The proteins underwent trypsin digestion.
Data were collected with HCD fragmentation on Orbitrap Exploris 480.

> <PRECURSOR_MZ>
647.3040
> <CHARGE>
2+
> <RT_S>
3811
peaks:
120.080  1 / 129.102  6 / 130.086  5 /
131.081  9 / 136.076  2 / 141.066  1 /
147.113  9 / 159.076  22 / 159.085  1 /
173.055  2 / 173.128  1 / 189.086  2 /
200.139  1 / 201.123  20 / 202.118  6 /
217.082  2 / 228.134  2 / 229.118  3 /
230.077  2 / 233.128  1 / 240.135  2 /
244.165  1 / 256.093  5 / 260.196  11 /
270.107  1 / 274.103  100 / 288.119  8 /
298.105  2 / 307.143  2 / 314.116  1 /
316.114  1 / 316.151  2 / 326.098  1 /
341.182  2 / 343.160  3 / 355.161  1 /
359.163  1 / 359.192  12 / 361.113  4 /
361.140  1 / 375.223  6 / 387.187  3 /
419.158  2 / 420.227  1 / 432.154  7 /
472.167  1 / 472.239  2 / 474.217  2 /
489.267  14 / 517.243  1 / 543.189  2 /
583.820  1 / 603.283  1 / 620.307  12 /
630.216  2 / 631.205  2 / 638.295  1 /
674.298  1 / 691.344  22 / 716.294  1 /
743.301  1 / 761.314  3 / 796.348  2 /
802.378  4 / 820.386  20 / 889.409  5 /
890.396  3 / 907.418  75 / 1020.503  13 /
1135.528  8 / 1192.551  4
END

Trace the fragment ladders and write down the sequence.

In neutral form, the 2+ precursor at m/z 647.3040 has a mass of 1292.593 Da.

For the y series, read from the C-terminus and start from water plus a proton (19.018):
y1 147.113: +128.095 = K
y2 260.196: +113.083 = L/I
y3 375.223: +115.027 = D
y4 489.267: +114.044 = N
y5 620.307: +131.040 = M
y6 691.344: +71.037 = A
y7 820.386: +129.042 = E
y8 907.418: +87.032 = S
y9 1020.503: +113.085 = L/I
y10 1135.528: +115.025 = D
y11 1192.551: +57.023 = G
Mass difference, last y ion to MH+: 101.05 = T

b series | from N-terminus | start H+ (1.007):
b2 159.076: +158.069 = a gap consistent with A + S, or G + T
b3 274.103: +115.027 = D
b4 387.187: +113.084 = L/I
b5 474.217: +87.030 = S
b7 674.298: +200.081 = a gap consistent with A + E

With a calculated mass of 1292.592 Da, TGDISEAMNDLK is the matched peptide. These steps cannot tell L from I.

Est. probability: 99%
What each peak is:
147.113: y1
260.196: y2
375.223: y3
489.267: y4
620.307: y5
691.344: y6
820.386: y7
907.418: y8
1020.503: y9
1135.528: y10
1192.551: y11
159.076: b2
274.103: b3
387.187: b4
474.217: b5
674.298: b7
129.102: y1-H2O
130.086: y1-NH3
472.239: y4-NH3
603.283: y5-NH3
802.378: y7-H2O
889.409: y8-H2O
890.396: y8-NH3
141.066: b2-H2O
256.093: b3-H2O
131.081: a2
359.192: a4
638.295: precursor-H2O++
173.055: GD internal
173.128: IS-CO internal
189.086: SE-CO internal
201.123: IS internal
217.082: SE internal
229.118: DI internal
230.077: ND internal
270.107: SEA-H2O internal
288.119: SEA internal
316.151: DIS internal
343.160: NDL internal
419.158: SEAM internal
432.154: AMND internal